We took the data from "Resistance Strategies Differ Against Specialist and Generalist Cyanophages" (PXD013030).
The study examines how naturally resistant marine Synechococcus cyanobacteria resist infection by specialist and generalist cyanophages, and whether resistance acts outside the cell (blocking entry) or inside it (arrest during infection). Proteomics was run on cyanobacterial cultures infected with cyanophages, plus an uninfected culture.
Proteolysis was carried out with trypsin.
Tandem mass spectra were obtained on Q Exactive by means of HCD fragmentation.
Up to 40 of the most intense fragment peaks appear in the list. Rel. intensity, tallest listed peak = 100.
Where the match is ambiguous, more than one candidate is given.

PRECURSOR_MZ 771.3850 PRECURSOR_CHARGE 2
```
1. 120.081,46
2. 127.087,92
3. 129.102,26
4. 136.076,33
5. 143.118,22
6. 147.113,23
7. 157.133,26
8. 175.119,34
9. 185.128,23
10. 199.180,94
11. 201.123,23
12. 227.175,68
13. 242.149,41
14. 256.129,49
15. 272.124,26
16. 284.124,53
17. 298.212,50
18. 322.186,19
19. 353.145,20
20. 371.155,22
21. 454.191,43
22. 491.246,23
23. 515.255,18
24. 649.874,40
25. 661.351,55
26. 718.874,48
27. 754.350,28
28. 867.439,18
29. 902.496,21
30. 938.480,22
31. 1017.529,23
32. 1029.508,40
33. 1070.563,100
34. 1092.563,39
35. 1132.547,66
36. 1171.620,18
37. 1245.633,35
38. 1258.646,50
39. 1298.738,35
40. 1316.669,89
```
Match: [Carbamidomethyl]-PESTPSLPDWLSR (30%); alternatively PE[Carbamidomethyl]STPSLPDWLSR (5%)
These differ only in where the modification sits.
Observed mass: 1540.755 Da
What each peak is (first sequence): 175.119 y1 +R | 1070.563 y9 | 1171.620 y10 +T | 1258.646 y11 +S | 284.124 b2 +[Carbamidomethyl]-PE | 371.155 b3 +S | 353.145 b3-H2O | 454.191 b4-H2O | 127.087 a1 | 256.129 a2